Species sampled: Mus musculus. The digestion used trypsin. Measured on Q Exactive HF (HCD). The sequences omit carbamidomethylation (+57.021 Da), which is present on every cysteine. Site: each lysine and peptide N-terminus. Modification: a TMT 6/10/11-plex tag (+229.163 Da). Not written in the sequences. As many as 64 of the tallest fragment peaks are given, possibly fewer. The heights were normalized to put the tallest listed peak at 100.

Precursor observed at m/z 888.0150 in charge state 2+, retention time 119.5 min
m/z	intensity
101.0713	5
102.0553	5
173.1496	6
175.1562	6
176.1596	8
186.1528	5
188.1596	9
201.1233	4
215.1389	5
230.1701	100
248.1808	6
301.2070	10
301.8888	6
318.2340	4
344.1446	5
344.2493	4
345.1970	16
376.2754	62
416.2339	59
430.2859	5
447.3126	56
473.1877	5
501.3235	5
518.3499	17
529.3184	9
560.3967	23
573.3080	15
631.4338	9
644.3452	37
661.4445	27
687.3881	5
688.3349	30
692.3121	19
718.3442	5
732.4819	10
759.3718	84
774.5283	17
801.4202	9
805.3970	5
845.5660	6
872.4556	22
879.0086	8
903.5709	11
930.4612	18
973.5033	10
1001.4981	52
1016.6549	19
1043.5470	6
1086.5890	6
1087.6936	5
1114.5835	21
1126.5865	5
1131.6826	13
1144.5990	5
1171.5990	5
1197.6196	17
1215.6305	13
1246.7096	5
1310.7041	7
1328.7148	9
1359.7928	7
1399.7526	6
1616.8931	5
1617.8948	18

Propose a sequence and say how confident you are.
* DIDDLELTLAKA 99%

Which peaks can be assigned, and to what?
ion	m/z
tag ion	230.1701
y2	447.3126
b4	688.3349
b6	930.4612
y3	518.3499
b1	345.1970
b3	573.3080
y5	732.4819
b10	1328.7148
b5	801.4202
y4	631.4338
precursor-H2O²⁺	879.0086
b10-H2O	1310.7041
b7	1043.5470
y6	845.5660
b8	1144.5990
b8-H2O	1126.5865
immonium E	102.0553
a2	430.2859
int IDD	344.1446
y3-NH3	501.3235
int DDLE	473.1877
y8	1087.6936